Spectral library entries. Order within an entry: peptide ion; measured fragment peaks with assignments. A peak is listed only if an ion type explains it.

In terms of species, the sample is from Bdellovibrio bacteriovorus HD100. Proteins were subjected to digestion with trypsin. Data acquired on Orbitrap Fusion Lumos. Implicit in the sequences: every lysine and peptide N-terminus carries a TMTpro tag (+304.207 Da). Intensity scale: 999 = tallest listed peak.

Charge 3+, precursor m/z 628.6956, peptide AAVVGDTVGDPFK
217.0813: 19 int(DT)
217.1330: 105 int(PF-CO)
245.1278: 24 int(PF)
256.0921: 119 int(GDT-H2O)
272.1234: 105 int(VGD)
274.1024: 55 int(GDT)
305.2139: 56 cleaved tag
348.2234: 385 y3++
373.1707: 39 int(VGDT)
376.2501: 124 b1
405.7359: 23 y4++
447.2876: 274 b2
451.3188: 610 y1
518.3607: 58 a3
546.3555: 999 b3
598.3873: 374 y2
617.4302: 16 a4
645.4238: 519 b4
695.4391: 840 y3
702.4454: 143 b5
810.4652: 79 y4
817.4713: 292 b6
867.4875: 216 y5
900.5083: 262 b7-H2O
918.5199: 196 b7
966.5522: 27 y6
1074.6052: 22 b9
1189.6359: 89 b10
Chance of being right: 0.99

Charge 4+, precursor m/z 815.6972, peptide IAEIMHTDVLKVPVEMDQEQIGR
110.0711: 290 immonium H
239.1128: 38 int(HT)
305.2144: 87 cleaved tag
418.2995: 78 b1
473.2821: 64 y4
489.3363: 45 b2
500.2833: 240 b6++
550.8098: 146 b7++
599.3170: 143 b8-H2O++
608.3203: 481 b8++
618.3778: 417 b3
620.7011: 407 b11+++
653.7240: 263 b12+++
657.8551: 191 b9++
705.3939: 50 b10-H2O++
714.3997: 67 b10++
730.3826: 219 y6
731.4594: 434 b4
760.4870: 68 int(DVLK)
811.4436: 133 precursor-NH3++++
862.5001: 549 b5
916.9964: 109 y13++
917.4910: 137 y13++ isotope
973.5377: 151 y14++
976.4499: 108 y8
980.0813: 71 b12++
1023.0672: 105 y15++
1080.5906: 64 y16++
1081.0875: 139 y16++ isotope
1105.4912: 82 y9
1131.1062: 218 y17++
1199.6362: 58 y18++
1200.1368: 126 y18++ isotope
1301.6135: 999 y11
1314.6949: 40 b9
1400.6830: 146 y12
Chance of being right: 0.99

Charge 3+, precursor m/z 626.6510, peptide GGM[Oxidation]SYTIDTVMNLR
136.0755: 599 immonium Y
175.1186: 213 y1
305.2133: 205 cleaved tag
385.2206: 114 y3-NH3
419.2569: 348 b2
502.2930: 113 b3-CH4SO
533.2847: 378 y4
566.2922: 470 b3
632.3532: 304 y5
635.3150: 295 b4-H2O
653.3228: 759 b4
733.4008: 581 y6
816.3946: 196 b5
848.4279: 999 y7
899.4258: 239 b6-H2O
917.4365: 144 b6
961.5143: 251 y8
1062.5625: 437 y9
Chance of being right: 0.99

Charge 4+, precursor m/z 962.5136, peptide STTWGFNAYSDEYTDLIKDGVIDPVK
120.0807: 102 immonium F
136.0756: 58 immonium Y
305.2136: 66 cleaved tag
319.1407: 69 int(GFN)
324.2234: 284 y3++
332.1077: 52 int(SDE)
381.7374: 52 y4++
451.3196: 432 y1
493.2964: 40 b2
548.3336: 43 int(KD)
550.3887: 139 y2
594.3420: 197 b3
605.3568: 38 int(KDG)
647.4396: 999 y3
704.4247: 63 int(KDGV)
718.4427: 38 int(IKDG)
762.4729: 288 y4
774.5045: 61 int(DLIK)
780.4196: 261 b4
789.9859: 150 y9++
837.4404: 261 b5
846.5304: 57 y10++
875.5480: 220 y5
903.0709: 51 y11++
984.5084: 226 b6
1011.1124: 83 y13++
1031.6400: 48 y7
1092.6460: 58 y14++
1098.5536: 165 b7
1146.6677: 88 y8
1169.5886: 235 b8
1214.6799: 35 y16++
1332.6536: 103 b9
Chance of being right: 0.99